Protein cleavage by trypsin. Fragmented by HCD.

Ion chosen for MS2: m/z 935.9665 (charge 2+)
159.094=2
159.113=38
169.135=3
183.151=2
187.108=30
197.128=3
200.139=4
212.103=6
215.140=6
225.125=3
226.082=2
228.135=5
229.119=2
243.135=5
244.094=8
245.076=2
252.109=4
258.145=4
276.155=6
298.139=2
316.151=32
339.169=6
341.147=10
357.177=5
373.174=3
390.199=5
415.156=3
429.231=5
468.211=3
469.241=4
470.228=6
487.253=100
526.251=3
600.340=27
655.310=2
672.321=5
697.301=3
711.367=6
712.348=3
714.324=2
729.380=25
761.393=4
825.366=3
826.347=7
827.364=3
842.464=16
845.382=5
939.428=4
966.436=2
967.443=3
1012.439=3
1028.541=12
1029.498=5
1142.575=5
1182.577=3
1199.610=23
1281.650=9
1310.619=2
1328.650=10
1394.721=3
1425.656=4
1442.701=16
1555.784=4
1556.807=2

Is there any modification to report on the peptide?
No.

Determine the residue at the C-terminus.
Lysine (K)

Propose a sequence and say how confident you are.
SVELNEGNWIELPNEK, high

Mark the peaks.
immonium W (159.094), a(2) (159.113), b(2) (187.108), int LN-CO (200.139), int PN (212.103), int EL-CO (215.140), int EL-H2O (225.125), int NE-H2O (226.082), int LN (228.135), int VE (229.119), int EL (243.135), int NE (244.094), y(2)-H2O (258.145), y(2) (276.155), b(3)-H2O (298.139), b(3) (316.151), int ELN-H2O (339.169), int PNE (341.147), int ELN (357.177), y(3)-NH3 (373.174), y(3) (390.199), int NEGN (415.156), b(4) (429.231), y(4)-H2O (469.241), y(4)-NH3 (470.228), y(4) (487.253), b(5)-NH3 (526.251), y(5) (600.340), b(6) (672.321), y(6)-H2O (711.367), y(6)-NH3 (712.348), y(6) (729.380), y(7) (842.464), b(9)-NH3 (1012.439), y(8) (1028.541), y(9) (1142.575), y(10)-NH3 (1182.577), y(10) (1199.610), y(11) (1328.650), y(12)-NH3 (1425.656), y(12) (1442.701), y(13) (1555.784)

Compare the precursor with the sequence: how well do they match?
Taking 935.9627 as the calculated m/z, the error equals +4.1 ppm.